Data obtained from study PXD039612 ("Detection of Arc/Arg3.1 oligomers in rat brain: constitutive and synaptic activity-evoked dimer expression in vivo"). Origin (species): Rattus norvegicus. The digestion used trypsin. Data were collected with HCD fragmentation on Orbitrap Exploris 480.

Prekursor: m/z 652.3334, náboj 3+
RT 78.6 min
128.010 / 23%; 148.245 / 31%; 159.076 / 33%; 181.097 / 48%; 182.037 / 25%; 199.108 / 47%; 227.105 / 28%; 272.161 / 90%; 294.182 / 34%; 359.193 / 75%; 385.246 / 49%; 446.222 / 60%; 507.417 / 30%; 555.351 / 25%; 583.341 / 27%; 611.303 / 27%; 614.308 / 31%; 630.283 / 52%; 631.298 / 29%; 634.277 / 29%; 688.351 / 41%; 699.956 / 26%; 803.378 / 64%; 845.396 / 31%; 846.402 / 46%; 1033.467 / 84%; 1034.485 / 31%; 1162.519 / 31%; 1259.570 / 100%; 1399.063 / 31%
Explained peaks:
y(3) +PDK 359.193
y(4) +S 446.222
y(6) +EI 688.351
y(7) +D 803.378
y(9) +TE 1033.467
y(10) +E 1162.519
y(11) +P 1259.570
y(11)++ 630.283
b(2) +SA 159.076
b(3) +L 272.161
b(4) +L 385.246
b(6) +PT 583.341
a(6) 555.351
int PT-H2O 181.097
int PT 199.108
Best match: SALLPTIPETEDEISPDK
Probability correct: 0.99
Molecular formula: C85H139N19O33
Calculated mass: 1953.9783 Da
Precursor error: +0.1 ppm
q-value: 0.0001
Protein's organism: Rattus norvegicus
Residues whose order the peaks leave open: S1-A2, P5-T6, T10-E11, E13-I14, P16-K18